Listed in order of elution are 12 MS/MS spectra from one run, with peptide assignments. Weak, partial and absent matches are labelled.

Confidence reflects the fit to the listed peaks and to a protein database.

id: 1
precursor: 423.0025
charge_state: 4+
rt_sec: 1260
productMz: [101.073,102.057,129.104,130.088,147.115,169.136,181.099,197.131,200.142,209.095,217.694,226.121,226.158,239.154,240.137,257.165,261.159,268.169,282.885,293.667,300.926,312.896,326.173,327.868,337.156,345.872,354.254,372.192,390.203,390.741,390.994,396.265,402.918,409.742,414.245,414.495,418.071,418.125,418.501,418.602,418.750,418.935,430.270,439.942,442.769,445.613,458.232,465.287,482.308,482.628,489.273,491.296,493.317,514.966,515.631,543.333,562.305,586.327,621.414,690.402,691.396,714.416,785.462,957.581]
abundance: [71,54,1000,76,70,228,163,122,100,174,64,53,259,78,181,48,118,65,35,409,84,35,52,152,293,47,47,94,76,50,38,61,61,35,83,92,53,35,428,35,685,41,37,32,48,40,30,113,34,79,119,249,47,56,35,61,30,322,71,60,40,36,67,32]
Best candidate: EPQKPKPVAKPVENK
Estimated probability: 0.99
Share of listed intensity explained: 80%
Protein: Translation initiation factor IF-2 (infB, A0A9Q3SXT9)
Neutral mass: 1687.981 Da
Annotated peaks: 129.104 is y1-H2O, 418.750 is parent-NH3 4+, 418.501 is parent-H2O 4+, 293.667 is y5 2+, 586.327 is y5, 337.156 is b3-H2O, 226.158 is int(KP), 491.296 is y9 2+, 169.136 is int(PV-CO), 209.095 is b2-H2O, 327.868 is y9 3+, 197.131 is int(PV), 489.273 is y4, 261.159 is y2, 200.142 is int(AK), 372.192 is y3-H2O, 130.088 is y1-NH3, 390.203 is y3, 621.414 is int(PKPVAK), 101.073 is imm(Q), 147.115 is y1, 785.462 is y7, 268.169 is int(PVA), 543.333 is b10-H2O 2+, 396.265 is int(KPVA), 402.918 is y11 3+, 690.402 is b6-H2O, 514.966 is b14 3+, 102.057 is a1, 226.121 is int(PQ), 326.173 is int(PVE), 390.741 is y14 4+, 257.165 is int(QK), 442.769 is y8 2+, 493.317 is int(PKPVA), 354.254 is int(KPK), 445.613 is y12 3+, 390.994 is y14 4+ M+1, 562.305 is b5-H2O

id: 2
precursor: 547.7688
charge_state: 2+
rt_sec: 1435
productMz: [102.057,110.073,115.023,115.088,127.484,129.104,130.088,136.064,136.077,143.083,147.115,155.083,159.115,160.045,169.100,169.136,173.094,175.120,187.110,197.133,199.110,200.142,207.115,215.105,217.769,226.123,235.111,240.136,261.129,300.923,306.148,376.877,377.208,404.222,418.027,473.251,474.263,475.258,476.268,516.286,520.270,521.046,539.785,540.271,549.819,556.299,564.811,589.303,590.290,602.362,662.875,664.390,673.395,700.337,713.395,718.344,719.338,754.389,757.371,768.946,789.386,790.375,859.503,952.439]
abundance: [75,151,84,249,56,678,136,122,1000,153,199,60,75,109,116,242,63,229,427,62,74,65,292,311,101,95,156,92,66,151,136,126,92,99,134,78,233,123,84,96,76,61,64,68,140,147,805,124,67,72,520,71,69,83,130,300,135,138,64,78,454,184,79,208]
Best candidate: AAYAENAAGEK
Estimated probability: 0.95
Share of listed intensity explained: 36%
Neutral mass: 1093.523 Da
Annotated peaks: 136.077 is imm(Y), 129.104 is y1-H2O, 789.386 is y8, 718.344 is y7, 115.088 is a2, 952.439 is y9, 147.115 is y1, 143.083 is b2, 306.148 is b3, 130.088 is y1-NH3, 589.303 is y6, 475.258 is y5, 404.222 is y4, 700.337 is y7-H2O, 102.057 is imm(E)

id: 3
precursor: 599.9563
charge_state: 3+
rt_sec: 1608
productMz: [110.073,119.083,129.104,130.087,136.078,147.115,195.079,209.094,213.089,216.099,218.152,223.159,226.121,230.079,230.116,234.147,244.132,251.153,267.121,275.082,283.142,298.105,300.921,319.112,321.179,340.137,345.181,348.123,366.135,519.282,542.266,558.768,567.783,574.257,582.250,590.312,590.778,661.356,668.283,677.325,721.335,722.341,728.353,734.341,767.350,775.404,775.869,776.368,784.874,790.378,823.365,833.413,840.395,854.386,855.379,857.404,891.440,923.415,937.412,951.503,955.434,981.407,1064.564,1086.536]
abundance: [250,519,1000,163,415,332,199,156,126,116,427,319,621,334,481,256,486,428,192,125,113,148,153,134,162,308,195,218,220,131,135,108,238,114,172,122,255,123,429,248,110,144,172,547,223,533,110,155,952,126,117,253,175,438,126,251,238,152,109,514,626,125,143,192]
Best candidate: TQSQTSNKEDNLMSSK
Estimated probability: 0.90
Share of listed intensity explained: 25%
Protein: MFS transporter (C122C_1983, A0A9Q3SWP1)
Neutral mass: 1796.847 Da
Annotated peaks: 129.104 is y1-H2O, 784.874 is y14 2+, 230.116 is b2, 147.115 is y1, 234.147 is y2, 677.325 is y12 2+, 840.395 is y15-NH3 2+, 130.087 is y1-NH3, 321.179 is y3, 776.368 is y7-H2O, 923.415 is y8, 213.089 is b2-NH3, 775.869 is y14-H2O 2+
Probable co-eluting peptide: DKTSVGM[+15.9949]MDAK, charge 2, m/z 599.78; its peaks: 218.152 is y2, 244.132 is b2, 345.181 is b3, 668.283 is y6, 767.350 is y7, 854.386 is y8, 955.434 is y9, 981.407 is b9

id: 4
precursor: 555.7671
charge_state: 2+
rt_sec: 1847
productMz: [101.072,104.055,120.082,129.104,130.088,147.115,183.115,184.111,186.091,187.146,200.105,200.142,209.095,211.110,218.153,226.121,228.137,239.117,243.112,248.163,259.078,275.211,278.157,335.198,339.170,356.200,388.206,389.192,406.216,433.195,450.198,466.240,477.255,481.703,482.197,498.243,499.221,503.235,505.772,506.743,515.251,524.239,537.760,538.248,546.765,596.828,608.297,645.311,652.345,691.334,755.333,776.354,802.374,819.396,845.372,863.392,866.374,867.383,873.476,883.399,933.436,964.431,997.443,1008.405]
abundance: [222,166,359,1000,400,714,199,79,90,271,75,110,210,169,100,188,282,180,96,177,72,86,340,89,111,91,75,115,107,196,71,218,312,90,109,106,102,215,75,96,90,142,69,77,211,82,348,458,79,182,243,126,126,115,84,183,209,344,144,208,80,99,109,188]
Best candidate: LNQM[+15.9949]MAQMK
Estimated probability: 0.98
Share of listed intensity explained: 53%
Neutral mass: 1109.520 Da
Annotated peaks: 129.104 is y1-H2O, 147.115 is y1, 130.088 is y1-NH3, 608.297 is y5, 278.157 is y2, 477.255 is y4, 228.137 is b2, 755.333 is y6, 101.072 is imm(Q), 503.235 is b4, 546.765 is parent-H2O 2+, 866.374 is y7-NH3, 883.399 is y7, 691.334 is y6-CH4SO, 211.110 is b2-NH3, 104.055 is imm(M), 819.396 is y7-CH4SO, 389.192 is y3-NH3, 339.170 is b3-NH3, 200.142 is a2, 997.443 is y8, 406.216 is y3, 499.221 is y8 2+, 356.200 is b3, 933.436 is y8-CH4SO, 388.206 is y3-H2O

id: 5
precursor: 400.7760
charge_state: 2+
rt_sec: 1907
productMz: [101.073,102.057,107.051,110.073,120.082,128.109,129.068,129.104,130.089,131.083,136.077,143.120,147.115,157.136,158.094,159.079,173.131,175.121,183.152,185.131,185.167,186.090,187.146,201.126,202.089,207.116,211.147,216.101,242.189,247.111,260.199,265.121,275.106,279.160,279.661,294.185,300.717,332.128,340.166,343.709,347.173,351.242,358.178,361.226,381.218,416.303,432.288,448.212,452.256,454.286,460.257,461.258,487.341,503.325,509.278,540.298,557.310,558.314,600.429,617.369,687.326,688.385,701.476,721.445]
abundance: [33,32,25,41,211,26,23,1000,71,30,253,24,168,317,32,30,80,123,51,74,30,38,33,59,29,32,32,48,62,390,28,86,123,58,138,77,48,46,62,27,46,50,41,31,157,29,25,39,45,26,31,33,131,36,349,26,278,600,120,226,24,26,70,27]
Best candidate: VTIAIKR
Estimated probability: 0.85
Share of listed intensity explained: 11%
Neutral mass: 799.537 Da
Annotated peaks: 487.341 is y4, 175.121 is y1, 600.429 is y5, 173.131 is a2, 701.476 is y6, 201.126 is b2, 351.242 is y6 2+, 300.717 is y5 2+, 158.094 is y1-NH3, 416.303 is y3

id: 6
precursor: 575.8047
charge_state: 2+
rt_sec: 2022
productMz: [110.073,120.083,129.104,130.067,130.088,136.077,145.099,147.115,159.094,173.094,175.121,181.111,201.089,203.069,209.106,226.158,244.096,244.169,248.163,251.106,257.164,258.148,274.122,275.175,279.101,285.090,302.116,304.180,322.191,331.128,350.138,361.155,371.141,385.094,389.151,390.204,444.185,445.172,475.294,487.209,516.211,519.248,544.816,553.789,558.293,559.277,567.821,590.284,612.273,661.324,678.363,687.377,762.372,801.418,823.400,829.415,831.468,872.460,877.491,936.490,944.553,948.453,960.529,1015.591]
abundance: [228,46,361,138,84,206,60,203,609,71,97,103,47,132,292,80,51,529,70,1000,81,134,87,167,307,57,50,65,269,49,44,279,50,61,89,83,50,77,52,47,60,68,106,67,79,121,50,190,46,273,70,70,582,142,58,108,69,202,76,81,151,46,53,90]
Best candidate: TAERLEEFR
Estimated probability: 0.45
Neutral mass: 1149.595 Da
Annotated peaks: 322.191 is y2, 829.415 is b7, 175.121 is y1, 173.094 is b2, 145.099 is a2, 120.083 is imm(F)

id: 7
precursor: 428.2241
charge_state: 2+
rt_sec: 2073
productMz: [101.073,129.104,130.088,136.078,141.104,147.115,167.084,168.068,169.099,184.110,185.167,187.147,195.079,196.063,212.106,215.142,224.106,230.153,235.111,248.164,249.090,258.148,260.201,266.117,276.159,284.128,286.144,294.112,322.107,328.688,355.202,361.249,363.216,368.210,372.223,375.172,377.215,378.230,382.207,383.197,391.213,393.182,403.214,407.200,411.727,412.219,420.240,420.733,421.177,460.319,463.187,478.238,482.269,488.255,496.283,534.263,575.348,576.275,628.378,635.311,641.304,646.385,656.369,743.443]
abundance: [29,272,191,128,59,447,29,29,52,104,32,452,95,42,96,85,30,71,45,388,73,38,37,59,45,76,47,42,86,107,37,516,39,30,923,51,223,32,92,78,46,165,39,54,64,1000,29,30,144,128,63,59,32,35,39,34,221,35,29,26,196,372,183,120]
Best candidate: TLYAMEK
Estimated probability: 0.85
Share of listed intensity explained: 23%
Neutral mass: 854.434 Da
Annotated peaks: 187.147 is a2, 147.115 is y1, 129.104 is y1-H2O, 641.304 is y5, 130.088 is y1-NH3, 136.078 is imm(Y), 215.142 is b2, 478.238 is y4, 407.200 is y3, 276.159 is y2, 258.148 is y2-H2O

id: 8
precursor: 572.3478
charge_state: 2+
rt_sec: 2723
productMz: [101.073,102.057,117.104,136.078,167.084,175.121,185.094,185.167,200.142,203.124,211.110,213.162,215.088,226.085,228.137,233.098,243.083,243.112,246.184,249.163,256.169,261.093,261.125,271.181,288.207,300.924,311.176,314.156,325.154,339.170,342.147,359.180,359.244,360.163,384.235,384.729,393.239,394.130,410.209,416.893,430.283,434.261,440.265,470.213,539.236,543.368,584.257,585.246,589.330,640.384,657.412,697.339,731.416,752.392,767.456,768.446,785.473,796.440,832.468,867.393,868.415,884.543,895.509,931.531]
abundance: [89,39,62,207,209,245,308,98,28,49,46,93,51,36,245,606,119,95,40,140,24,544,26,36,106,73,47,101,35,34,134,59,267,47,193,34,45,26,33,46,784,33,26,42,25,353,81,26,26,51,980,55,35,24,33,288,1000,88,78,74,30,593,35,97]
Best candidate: VIVTSLAGVER
Estimated probability: 0.35
Neutral mass: 1142.681 Da
Annotated peaks: 175.121 is y1, 185.167 is a2, 931.531 is y9, 213.162 is b2, 832.468 is y8, 102.057 is imm(E), 731.416 is y7
Probable co-eluting peptide: EMVQNIAALR, charge 2, m/z 572.82; its peaks: 261.093 is b2, 288.207 is y2, 359.244 is y3, 360.163 is b3, 430.283 is y4, 543.368 is y5, 657.412 is y6, 785.473 is y7, 884.543 is y8

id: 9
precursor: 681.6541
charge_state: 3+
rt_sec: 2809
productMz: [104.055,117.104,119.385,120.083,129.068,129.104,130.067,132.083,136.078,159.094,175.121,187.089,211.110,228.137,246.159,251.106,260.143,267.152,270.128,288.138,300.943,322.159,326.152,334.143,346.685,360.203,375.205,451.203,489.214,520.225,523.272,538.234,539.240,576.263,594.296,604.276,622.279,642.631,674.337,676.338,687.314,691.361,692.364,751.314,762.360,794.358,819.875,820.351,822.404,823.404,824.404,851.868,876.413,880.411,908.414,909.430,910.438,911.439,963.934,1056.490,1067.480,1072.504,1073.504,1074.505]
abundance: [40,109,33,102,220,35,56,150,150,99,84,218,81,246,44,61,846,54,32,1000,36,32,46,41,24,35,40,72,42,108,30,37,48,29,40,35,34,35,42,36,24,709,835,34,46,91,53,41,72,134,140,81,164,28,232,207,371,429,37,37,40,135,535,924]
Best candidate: VQIDGDRFDFVM[+15.9949]NDEAR
Estimated probability: 0.90
Share of listed intensity explained: 14%
Protein: Deoxyadenosine kinase / Deoxyguanosine kinase (C122C_1505, A0A9Q3SWU2)
Neutral mass: 2041.940 Da
Annotated peaks: 228.137 is b2, 908.414 is y15 2+, 876.413 is y15-CH4SO 2+, 120.083 is imm(F), 794.358 is y13 2+, 175.121 is y1, 851.868 is y14 2+, 211.110 is b2-NH3, 819.875 is y14-CH4SO 2+, 762.360 is y13-CH4SO 2+, 246.159 is y2, 375.205 is y3, 104.055 is imm(M), 963.934 is y16-NH3 2+, 604.276 is y5, 751.314 is y6, 687.314 is y6-CH4SO
Probable co-eluting peptide: TWYSMPAYANR, charge 2, m/z 680.32; its peaks: 288.138 is b2, 360.203 is y3, 451.203 is b3, 523.272 is y4, 538.234 is b4, 691.361 is y6, 822.404 is y7, 1072.504 is y9

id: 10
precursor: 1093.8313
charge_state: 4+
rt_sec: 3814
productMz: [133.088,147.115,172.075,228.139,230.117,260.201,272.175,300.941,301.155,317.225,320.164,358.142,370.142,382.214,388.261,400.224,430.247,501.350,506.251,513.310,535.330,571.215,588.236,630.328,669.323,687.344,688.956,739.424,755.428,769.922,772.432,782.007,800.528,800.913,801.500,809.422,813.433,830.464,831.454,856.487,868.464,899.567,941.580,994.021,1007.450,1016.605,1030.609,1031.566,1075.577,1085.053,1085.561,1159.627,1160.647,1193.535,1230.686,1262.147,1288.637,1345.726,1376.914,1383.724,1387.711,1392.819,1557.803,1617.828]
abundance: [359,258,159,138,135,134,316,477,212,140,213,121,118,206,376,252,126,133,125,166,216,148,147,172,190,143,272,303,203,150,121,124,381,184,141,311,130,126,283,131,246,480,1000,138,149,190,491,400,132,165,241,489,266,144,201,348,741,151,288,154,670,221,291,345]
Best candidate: not identified
Neutral mass: 4371.296 Da

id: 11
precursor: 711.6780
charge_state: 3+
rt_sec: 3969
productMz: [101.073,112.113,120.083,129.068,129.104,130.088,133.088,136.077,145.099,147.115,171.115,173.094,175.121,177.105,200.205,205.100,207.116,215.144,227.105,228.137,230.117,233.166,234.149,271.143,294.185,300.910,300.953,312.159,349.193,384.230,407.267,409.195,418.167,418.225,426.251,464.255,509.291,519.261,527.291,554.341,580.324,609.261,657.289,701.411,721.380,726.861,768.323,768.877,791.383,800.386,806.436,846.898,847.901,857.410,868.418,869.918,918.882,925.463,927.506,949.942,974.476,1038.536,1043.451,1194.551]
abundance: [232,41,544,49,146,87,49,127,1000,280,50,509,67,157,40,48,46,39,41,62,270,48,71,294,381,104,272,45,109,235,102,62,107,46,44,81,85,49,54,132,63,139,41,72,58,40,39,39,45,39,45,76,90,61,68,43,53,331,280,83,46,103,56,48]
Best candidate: not identified
Neutral mass: 2132.012 Da

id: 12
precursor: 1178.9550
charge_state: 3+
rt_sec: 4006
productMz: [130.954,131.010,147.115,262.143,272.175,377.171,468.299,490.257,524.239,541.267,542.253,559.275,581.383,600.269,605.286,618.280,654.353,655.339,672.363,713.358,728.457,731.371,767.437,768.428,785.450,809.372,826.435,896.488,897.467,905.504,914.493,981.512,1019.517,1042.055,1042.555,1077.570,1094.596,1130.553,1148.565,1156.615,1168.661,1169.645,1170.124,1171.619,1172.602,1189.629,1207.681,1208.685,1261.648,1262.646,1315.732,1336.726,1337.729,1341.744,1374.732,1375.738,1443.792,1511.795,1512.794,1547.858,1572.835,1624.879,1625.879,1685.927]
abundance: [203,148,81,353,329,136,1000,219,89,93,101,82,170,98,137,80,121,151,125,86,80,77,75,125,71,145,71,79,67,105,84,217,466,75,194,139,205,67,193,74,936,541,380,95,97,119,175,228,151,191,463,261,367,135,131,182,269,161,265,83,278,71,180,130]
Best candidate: not identified
Neutral mass: 3533.843 Da

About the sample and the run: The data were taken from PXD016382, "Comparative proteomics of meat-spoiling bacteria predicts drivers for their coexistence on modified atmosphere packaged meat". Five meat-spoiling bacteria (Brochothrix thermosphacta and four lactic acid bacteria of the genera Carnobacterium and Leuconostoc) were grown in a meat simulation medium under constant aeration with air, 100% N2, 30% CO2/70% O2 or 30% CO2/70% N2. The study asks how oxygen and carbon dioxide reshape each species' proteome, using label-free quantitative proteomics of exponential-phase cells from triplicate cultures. Proteins were proteolysed with trypsin. Spectra from Q Exactive HF-X, fragmentation method HCD.